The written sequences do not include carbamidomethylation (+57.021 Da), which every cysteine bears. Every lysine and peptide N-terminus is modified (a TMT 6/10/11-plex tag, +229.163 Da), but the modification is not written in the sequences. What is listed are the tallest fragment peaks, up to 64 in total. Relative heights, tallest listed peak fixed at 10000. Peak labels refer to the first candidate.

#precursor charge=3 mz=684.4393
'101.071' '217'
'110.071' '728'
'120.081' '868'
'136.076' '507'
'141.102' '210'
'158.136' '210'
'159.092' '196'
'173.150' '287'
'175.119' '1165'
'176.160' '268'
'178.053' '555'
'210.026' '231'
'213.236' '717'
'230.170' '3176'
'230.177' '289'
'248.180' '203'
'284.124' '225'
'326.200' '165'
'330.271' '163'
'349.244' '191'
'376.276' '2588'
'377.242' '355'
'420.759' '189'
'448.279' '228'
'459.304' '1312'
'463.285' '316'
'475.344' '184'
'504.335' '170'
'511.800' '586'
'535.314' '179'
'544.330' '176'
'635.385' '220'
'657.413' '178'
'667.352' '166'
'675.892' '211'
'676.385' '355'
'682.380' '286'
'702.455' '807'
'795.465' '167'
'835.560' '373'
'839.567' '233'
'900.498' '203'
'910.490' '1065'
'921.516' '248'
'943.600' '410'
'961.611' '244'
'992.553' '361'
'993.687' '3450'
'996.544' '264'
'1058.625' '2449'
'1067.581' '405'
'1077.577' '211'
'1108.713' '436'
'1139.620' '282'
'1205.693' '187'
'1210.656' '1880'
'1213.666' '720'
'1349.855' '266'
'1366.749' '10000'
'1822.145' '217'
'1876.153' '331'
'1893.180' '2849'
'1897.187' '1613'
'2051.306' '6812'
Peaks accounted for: 376.276 [y1 +K]; 993.687 [y4 +FLK]; 1108.713 [y5 +N[Deamidated]]; 1349.855 [y7 +LQ]; 702.455 [b2 +KD]; 943.600 [b4 +LQ]; 1058.625 [b5 +N[Deamidated]]; 1205.693 [b6 +F]; 2051.306 [precursor]; 101.071 [immonium Q]; 120.081 [immonium F]; 230.170 [tag ion]
Candidate: KDLQN[Deamidated]FLKK, 99%
Chemical formula: C84[13C]16H167N17[15N]4O23
Precursor error: -0.1 ppm
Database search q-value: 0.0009
Organism: Homo sapiens
Neutral mass: 2050.296 Da
Stretches of unproven order: K1-D2, L3-Q4, L7-K8

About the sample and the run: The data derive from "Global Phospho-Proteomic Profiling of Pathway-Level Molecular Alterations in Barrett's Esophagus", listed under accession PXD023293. Species of origin: Homo sapiens. The sample: material: esophageal biopsy; multiplexed: Barrett's esophagus, paired adjacent normal and non-Barrett's control biopsies. The protease here was trypsin. Acquisition instrument: Q Exactive HF-X. Peaks come from MaxQuant's processed lists, in which most multiply charged fragments are given as 1+.